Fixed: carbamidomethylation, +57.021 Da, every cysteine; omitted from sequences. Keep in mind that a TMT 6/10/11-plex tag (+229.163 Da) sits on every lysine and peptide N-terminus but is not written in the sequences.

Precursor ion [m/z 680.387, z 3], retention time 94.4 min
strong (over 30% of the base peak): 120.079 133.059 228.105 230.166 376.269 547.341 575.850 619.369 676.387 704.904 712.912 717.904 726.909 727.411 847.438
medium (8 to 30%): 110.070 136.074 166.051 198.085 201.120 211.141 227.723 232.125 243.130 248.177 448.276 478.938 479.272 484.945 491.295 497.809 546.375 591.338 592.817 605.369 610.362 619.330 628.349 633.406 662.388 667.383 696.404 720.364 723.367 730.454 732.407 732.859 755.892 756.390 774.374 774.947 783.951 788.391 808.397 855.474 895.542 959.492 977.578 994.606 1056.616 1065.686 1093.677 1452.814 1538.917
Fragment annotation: 133.059 [y1], 232.125 [y2], 895.542 [b6], 448.276 [b6^2+], 994.606 [b7], 497.809 [b7^2+], 1093.677 [b8], 547.341 [b8^2+], 575.850 [b9^2+], 619.369 [b10^2+], 676.387 [b11^2+], 1452.814 [b12], 726.909 [b12^2+], 977.578 [b7-17], 610.362 [b10-18^2+], 667.383 [b11-18^2+], 717.904 [b12-18^2+], 1065.686 [a8], 211.141 [LP internal], 243.130 [IE internal], 230.166 [cleaved tag], 727.411 [b12^2+ isotope]
Shortlist:
1) DRLPLAVVGSNTIIEVN (confidence 99%)
Modified residues: only the fixed ones
Chemical formula: C87[13C]4H156N23[15N]O28
Backbone bonds with an ion: 9 of 16
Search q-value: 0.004
Source protein: Septin-7 (Septin7, O55131)
Location: 241-257
Observed mass: 2038.139 Da
Peptide ends: one end was not made by the enzyme

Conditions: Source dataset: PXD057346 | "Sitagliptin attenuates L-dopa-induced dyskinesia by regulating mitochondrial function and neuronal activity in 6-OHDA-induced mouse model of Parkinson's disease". Sample source (organism): Mus musculus. Recorded for this sample: run type: fraction series; material: striatum; mixed conditions: vehicle + L-dopa and sitagliptin + L-dopa; fraction: fraction 05. Enzyme: trypsin. Instrument: Orbitrap Exploris 240 (fragmentation by HCD).